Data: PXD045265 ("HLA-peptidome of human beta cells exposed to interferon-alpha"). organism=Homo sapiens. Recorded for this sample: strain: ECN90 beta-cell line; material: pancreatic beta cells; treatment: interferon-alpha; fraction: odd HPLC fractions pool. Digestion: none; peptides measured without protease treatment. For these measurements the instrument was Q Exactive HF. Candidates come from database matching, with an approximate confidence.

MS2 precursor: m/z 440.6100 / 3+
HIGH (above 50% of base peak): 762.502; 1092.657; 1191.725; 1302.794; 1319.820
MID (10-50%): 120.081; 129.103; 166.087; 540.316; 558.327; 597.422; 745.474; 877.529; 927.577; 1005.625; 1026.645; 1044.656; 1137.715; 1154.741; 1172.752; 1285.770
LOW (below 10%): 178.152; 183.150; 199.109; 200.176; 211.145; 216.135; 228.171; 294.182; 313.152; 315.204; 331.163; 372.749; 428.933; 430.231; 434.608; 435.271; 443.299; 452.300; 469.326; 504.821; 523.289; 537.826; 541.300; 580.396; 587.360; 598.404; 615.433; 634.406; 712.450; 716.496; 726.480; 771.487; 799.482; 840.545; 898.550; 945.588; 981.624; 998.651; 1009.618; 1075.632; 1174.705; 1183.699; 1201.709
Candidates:
- KVSKDKRALKF | confident, 99%
Chemical formula: C60H106N18O15; Precursor error: -0.3 ppm; Explained intensity: 67%; Bonds covered: 8 of 10
Peak identities:
- y(1), 166.087
- y(2), 294.182
- y(5), 634.406
- y(6), 762.502
- y(7), 877.529
- y(8), 1005.625
- y(9), 1092.657
- y(10), 1191.725
- b(2), 228.171
- b(3), 315.204
- b(4), 443.299
- b(5), 558.327
- b(9), 1026.645
- b(10), 1154.741
- y(6)-NH3, 745.474
- y(9)-NH3, 1075.632
- y(9)-H2O++, 537.826
- y(10)-NH3, 1174.705
- y(10)-H2O++, 587.360
- b(2)-NH3, 211.145
- b(5)-H2O, 540.316
- b(5)-NH3, 541.300
- b(9)-NH3, 1009.618
- b(9)-H2O++, 504.821
- b(10)-NH3, 1137.715
- a(2), 200.176
- a(9), 998.651
- p-H2O+++, 434.608
- p, 1319.820
- int(SK), 216.135
- int(SKD-H2O), 313.152
- int(SKD), 331.163
- int(VSKD), 430.231
- int(KRAL), 469.326
- imm F, 120.081